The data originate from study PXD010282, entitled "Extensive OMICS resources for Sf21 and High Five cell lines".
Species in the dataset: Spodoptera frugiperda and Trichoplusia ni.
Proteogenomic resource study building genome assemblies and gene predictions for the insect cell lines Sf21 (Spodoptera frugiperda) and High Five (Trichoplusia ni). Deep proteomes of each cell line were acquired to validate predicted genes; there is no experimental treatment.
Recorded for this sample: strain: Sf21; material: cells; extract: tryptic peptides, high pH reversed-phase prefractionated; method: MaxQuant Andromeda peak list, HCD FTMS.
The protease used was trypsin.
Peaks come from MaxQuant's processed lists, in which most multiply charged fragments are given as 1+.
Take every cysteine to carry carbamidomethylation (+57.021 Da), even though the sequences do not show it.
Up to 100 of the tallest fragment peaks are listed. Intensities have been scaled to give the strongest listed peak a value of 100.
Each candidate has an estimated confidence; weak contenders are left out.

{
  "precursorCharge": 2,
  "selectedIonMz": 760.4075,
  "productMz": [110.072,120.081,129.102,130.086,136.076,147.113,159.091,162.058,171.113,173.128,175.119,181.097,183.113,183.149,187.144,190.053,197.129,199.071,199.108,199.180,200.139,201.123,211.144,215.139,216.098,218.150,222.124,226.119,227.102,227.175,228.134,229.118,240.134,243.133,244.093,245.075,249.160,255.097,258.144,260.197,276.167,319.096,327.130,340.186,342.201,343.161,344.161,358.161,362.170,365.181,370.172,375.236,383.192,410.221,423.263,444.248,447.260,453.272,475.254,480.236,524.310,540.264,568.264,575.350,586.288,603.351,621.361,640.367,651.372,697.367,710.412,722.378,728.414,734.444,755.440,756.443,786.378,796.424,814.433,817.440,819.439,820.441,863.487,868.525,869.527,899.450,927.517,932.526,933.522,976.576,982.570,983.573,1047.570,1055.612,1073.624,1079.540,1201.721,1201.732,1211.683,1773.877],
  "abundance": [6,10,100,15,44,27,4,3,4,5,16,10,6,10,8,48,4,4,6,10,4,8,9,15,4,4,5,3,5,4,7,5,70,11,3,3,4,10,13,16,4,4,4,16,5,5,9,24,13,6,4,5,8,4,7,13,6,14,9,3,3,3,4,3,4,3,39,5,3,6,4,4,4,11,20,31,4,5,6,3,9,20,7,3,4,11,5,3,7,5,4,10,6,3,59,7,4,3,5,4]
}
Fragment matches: 129.102 = y1-H2O, 1073.624 = y9, 190.053 = b1, 136.076 = immonium Y, 621.361 = y5, 147.113 = y1, 340.186 = internal PIE, 260.197 = y2, 130.086 = y1-NH3, 453.272 = internal PIEL, 362.170 = internal PTY, 899.450 = b7, 734.444 = y6, 255.097 = b2-CH4SO, 475.254 = internal LPTY, 344.161 = internal PTY-H2O, 383.192 = b3-CH4SO, 1079.540 = b9-H2O, 423.263 = y3, 863.487 = y7, 976.576 = y8, 319.096 = b2, 1201.721 = y10, 1055.612 = y9-H2O, 162.058 = a1, 524.310 = y4, 603.351 = y5-H2O, 651.372 = internal PIELPT
Ranking:
  [Acetyl]-M[Oxidation]EKPIELPTYIK	high
Mods: acetylation on the N-terminus and oxidation on M1
Monoisotopic mass: 1518.8004 Da
Precursor mass error: +0.1 ppm
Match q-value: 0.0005
Precursor neutral mass: 1518.800 Da